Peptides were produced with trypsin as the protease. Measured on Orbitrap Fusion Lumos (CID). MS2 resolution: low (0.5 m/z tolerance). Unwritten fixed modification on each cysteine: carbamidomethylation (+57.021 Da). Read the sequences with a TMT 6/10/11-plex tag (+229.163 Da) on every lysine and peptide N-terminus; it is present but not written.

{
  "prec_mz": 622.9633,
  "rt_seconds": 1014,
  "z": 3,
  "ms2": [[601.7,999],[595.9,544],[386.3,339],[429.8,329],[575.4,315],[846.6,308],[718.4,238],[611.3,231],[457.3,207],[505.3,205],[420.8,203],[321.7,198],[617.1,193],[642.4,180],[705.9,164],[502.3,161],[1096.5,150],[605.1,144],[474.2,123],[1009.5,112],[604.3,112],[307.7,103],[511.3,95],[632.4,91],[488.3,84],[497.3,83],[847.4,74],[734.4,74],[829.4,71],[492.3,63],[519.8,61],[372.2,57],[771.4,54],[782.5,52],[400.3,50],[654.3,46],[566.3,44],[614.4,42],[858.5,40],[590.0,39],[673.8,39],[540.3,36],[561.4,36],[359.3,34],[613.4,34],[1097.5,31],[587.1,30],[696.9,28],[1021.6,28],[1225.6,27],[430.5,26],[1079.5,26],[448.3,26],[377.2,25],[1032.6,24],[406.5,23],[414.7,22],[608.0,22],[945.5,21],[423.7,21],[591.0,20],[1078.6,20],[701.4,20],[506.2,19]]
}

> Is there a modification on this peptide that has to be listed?
Yes, record oxidation on M10.

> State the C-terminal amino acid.
Arginine, R.

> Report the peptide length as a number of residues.
Its length is 14 residues.

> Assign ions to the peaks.
  400.3 y3 +PQR
  457.3 y4 +G
  604.3 y5 +M(ox)
  718.4 y6 +N
  846.6 y7 +Q
  423.7 y7++
  1009.5 y8 +Y
  1096.5 y9 +S
  1225.6 y10 +E
  613.4 y10++
  474.2 y12+++ +GH
  377.2 b1 +F
  448.3 b2 +A
  642.4 b4 +GH
  321.7 b4++
  771.4 b5 +E
  386.3 b5++
  858.5 b6 +S
  429.8 b6++
  1021.6 b7 +Y
  511.3 b7++
  575.4 b8++ +Q
  632.4 b9++ +N
  705.9 b10++ +M(ox)
  734.4 b11++ +G
  829.4 y7-NH3
  1079.5 y9-NH3
  488.3 b3-NH3
  502.3 b7-H2O++
  696.9 b10-H2O++
  614.4 a4
  505.3 y8++ or b3
  617.1 precursor-H2O+++
  1097.5 y9 iso1

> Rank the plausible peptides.
FAGHESYQNM(ox)GPQR (firm, 99%)